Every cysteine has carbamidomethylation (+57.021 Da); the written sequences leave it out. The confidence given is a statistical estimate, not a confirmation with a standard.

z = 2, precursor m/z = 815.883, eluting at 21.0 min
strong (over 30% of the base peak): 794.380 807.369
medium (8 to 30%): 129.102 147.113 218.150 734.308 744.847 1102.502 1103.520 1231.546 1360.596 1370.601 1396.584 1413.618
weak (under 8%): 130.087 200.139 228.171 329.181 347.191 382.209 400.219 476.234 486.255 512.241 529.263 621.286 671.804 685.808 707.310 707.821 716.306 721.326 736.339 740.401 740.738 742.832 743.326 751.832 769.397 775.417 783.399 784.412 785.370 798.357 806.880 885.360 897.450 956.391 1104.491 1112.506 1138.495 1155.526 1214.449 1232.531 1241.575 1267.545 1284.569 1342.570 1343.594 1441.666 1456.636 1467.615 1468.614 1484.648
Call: (carb)-VKEEPRDEEEEAK
ID confidence: 0.99
Also possible: none found
Calculated monoisotopic mass: 1629.7482 Da | Explained intensity: 61% | Order not fixed by the main ion series: P5-D7
Interpreted peaks: 129.102: y1-H2O | 130.087: y1-NH3 | 147.113: y1 | 200.139: y2-H2O | 218.150: y2 | 329.181: y3-H2O | 347.191: y3 | 382.209: b3-H2O | 400.219: b3 | 476.234: y4 | 512.241: b4-NH3 | 529.263: b4 | 707.310: b11++ | 716.306: y6-H2O | 736.339: y12-NH3++ | 742.832: b12++ | 744.847: y12++ | 806.880: precursor-H2O++ | 807.369: precursor-NH3++ | 897.450: b7 | 1102.502: y9 | 1138.495: b9-NH3 | 1155.526: b9 | 1231.546: y10 | 1267.545: b10-NH3 | 1284.569: b10 | 1342.570: y11-H2O | 1360.596: y11 | 1396.584: b11-NH3 | 1413.618: b11 | 1467.615: b12-NH3 | 1484.648: b12

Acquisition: Species of origin: Homo sapiens. Sample details: strain: U2OS; treatment: untreated; time: 0 h; extract: His10-SUMO-2 conjugate purification (denaturing). The protease here was trypsin. These are HCD spectra.